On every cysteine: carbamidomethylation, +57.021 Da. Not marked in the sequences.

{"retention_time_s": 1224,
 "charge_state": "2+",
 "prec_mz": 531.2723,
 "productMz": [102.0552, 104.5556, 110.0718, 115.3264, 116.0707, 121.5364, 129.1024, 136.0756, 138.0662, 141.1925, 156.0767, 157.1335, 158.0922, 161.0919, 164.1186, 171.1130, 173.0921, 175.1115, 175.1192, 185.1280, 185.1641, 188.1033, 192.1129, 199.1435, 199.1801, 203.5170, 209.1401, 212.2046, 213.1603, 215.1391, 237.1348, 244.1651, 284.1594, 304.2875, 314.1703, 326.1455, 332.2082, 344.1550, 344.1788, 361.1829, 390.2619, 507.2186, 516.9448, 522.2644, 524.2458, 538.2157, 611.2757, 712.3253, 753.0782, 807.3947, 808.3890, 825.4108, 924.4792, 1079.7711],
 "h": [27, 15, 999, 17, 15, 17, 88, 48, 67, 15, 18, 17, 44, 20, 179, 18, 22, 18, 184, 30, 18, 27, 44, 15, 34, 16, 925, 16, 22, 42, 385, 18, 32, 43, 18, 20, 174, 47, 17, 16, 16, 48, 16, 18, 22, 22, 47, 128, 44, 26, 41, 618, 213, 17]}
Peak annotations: {"102.06": "immonium E", "110.07": "immonium H", "136.08": "immonium Y", "158.09": "y1-NH3", "175.12": "y1", "185.16": "int. VL-CO", "209.14": "a2", "213.16": "int. VL", "215.14": "int. LT", "237.13": "b2", "332.21": "b3-H2O", "344.16": "y3-NH3", "361.18": "y3", "507.22": "y4-NH3", "522.26": "precursor-H2O^2", "524.25": "y4", "611.28": "y5", "712.33": "y6", "807.39": "y7-H2O", "808.39": "y7-NH3", "825.41": "y7", "924.48": "y8"}
Sequence: HVLTSYGER (confidence 99%)
PTMs: none; Formula: C46H72N14O15; Precursor mass error: -0.1 ppm; Intensity explained: 81%; Cleavages seen: 7 of 8; Observed mass: 1060.530 Da

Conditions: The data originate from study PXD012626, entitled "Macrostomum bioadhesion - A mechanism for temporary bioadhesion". Species sampled: Macrostomum lignano. Sample details: strain: DV1. The enzyme used for digestion was trypsin. Recorded with HCD fragmentation (instrument: Q Exactive).